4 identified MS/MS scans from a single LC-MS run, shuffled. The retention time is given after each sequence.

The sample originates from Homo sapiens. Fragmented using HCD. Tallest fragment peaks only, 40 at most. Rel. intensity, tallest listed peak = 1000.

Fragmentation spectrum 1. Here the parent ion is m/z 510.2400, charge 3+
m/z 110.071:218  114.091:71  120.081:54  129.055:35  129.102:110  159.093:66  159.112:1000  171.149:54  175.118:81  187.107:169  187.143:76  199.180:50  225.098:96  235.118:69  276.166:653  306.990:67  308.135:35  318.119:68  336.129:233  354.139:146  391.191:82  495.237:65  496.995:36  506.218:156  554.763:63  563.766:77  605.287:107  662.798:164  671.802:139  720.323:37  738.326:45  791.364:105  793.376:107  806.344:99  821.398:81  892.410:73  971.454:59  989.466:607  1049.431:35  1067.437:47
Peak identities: 175.118: y1 +R, 276.166: y2 +T, 391.191: y3 +D, 506.218: y4 +D, 605.287: y5 +V, 791.364: y6 +W, 892.410: y7 +T, 989.466: y8 +P, 495.237: y8++, 563.766: y9++ +H, 671.802: y11++ +ES, 187.107: b2 +SV, 971.454: y8-H2O, 554.763: y9-H2O++, 662.798: y11-H2O++, 720.323: b7-H2O, 159.112: a2, 225.098: SH internal, 235.118: HP internal, 336.129: ESH-H2O internal, 354.139: ESH internal, 110.071: imm. H, 159.093: imm. W
Top hit: SVESHPTWVDDTR (99%)
Elution time: 37.3 minutes

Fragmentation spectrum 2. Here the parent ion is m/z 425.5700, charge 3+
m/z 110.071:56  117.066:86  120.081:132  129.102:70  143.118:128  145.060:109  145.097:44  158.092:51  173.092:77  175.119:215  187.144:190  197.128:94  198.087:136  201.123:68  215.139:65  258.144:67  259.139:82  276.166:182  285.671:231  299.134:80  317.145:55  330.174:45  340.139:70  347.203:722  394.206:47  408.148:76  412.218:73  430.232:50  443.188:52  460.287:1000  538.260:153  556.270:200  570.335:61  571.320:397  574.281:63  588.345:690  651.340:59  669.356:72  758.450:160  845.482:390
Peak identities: 175.119: y1 +R, 276.166: y2 +T, 347.203: y3 +A, 460.287: y4 +L, 588.345: y5 +Q, 758.450: y7 +GI, 845.482: y8 +S, 145.060: b2 +GS, 317.145: b4 +AT, 430.232: b5 +L, 574.281: b7 +SG, 158.092: y1-NH3, 259.139: y2-NH3, 330.174: y3-NH3, 570.335: y5-H2O, 571.320: y5-NH3, 285.671: y5-H2O++, 198.087: b3-H2O, 299.134: b4-H2O, 412.218: b5-H2O, 556.270: b7-H2O, 669.356: b8-H2O, 117.066: a2, 145.097: AT-CO internal, 173.092: AT internal, 187.144: TL-CO internal, 197.128: TL-H2O internal, 201.123: LS internal, 215.139: TL internal, 258.144: LSG internal
Top hit: GSATLSGIQLATR (90%)
Elution time: 45.7 minutes

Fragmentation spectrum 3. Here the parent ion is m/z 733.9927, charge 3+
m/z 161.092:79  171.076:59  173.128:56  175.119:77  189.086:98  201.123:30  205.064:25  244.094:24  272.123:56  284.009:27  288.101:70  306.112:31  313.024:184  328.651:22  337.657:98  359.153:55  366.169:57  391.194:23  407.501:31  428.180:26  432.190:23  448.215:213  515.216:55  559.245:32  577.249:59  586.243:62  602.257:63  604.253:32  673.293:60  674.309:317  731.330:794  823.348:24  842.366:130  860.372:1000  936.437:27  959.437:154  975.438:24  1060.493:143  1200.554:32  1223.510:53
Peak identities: 175.119: y1 +R, 391.194: y3 +SE, 448.215: y4 +G, 577.249: y5 +E, 674.309: y6 +P, 337.657: y6++, 731.330: y7 +G, 366.169: y7++, 860.372: y8 +E, 959.437: y9 +V, 1060.493: y10 +T, 189.086: b2 +TS, 823.348: b10, 936.437: b11 +L, 559.245: y5-H2O, 328.651: y6-H2O++, 842.366: y8-H2O, 1200.554: y12-CH4SO, 171.076: b2-H2O, 272.123: b3-H2O, 359.153: b4-H2O, 604.253: b7-H2O, 975.438: b12-H2O, 1223.510: b14-H2O, 161.092: a2, 173.128: TV-CO internal, 201.123: TV internal, 205.064: GM[Oxidation] internal, 288.101: GM[Oxidation]T-H2O internal, 306.112: GM[Oxidation]T internal
Top hit: TSTSSSASGGLGM[Oxidation]TVEGPEGSER (99%)
Elution time: 36.5 minutes

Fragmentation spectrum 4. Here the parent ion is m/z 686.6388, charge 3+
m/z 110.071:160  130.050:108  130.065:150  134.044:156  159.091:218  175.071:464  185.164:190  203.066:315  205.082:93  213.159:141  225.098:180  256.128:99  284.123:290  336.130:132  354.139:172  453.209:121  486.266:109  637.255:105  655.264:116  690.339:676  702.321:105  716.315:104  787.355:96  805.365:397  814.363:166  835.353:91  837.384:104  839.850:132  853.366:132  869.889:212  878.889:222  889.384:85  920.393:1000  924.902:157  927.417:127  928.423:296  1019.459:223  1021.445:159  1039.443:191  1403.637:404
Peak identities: 134.044: y1 +D, 205.082: y2 +A, 690.339: y6, 805.365: y7 +D, 920.393: y8 +D, 1019.459: y9 +V, 1403.637: y12 +PTW, 702.321: y12++, 814.363: y14++ +SH, 878.889: y15++ +E, 928.423: y16++ +V, 203.066: b2 +DS, 655.264: b6, 853.366: b8 +PT, 1039.443: b9 +W, 927.417: b16++, 787.355: y7-H2O, 284.123: b3-H2O, 637.255: b6-H2O, 835.353: b8-H2O, 175.071: a2, 225.098: SH internal, 336.130: ESH-H2O internal, 354.139: ESH internal, 453.209: VESH internal, 486.266: DTRI internal, 110.071: imm. H, 159.091: imm. W
Top hit: DSVESHPTWVDDTRIDAD (99%)
Elution time: 45.7 minutes